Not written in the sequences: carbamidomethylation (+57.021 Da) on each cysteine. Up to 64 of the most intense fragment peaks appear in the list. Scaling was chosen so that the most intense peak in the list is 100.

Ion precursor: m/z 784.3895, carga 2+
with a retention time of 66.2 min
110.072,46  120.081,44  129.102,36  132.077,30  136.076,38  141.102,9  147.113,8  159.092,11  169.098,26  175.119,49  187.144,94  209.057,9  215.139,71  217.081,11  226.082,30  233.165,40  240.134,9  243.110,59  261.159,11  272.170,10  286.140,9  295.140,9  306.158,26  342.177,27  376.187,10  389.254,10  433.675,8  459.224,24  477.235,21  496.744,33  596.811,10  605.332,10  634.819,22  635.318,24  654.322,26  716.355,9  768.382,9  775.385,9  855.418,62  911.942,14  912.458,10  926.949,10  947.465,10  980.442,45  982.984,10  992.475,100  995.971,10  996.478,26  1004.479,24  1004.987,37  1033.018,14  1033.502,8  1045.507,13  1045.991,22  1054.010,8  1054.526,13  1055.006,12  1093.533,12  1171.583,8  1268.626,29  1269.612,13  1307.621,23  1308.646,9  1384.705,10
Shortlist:
1. FIDTVHSYSETIR: 99%
Modifications: none | Formula: C70H106N18O23 | Theoretical neutral mass: 1566.7678 Da | Precursor error: -2.2 ppm | Explained intensity: 39% | Bonds covered: 9 of 12 | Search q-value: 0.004 | Measured neutral mass: 1566.764 Da | Cleavage: one end was not made by the enzyme
Peak assignments: 175.119 = y1, 389.254 = y3, 605.332 = y5, 768.382 = y6, 855.418 = y7, 992.475 = y8, 496.744 = y8²⁺, 596.811 = y10²⁺, 1307.621 = y11, 654.322 = y11²⁺, 261.159 = b2, 376.187 = b3, 477.235 = b4, 459.224 = b4-H2O, 233.165 = a2, 775.385 = precursor-H2O²⁺, 110.072 = immonium H, 120.081 = immonium F, 136.076 = immonium Y

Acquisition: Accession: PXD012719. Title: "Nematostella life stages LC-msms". In terms of species, the sample is from Nematostella vectensis. Proteins were cut into peptides with trypsin. Acquisition: HCD on Q Exactive.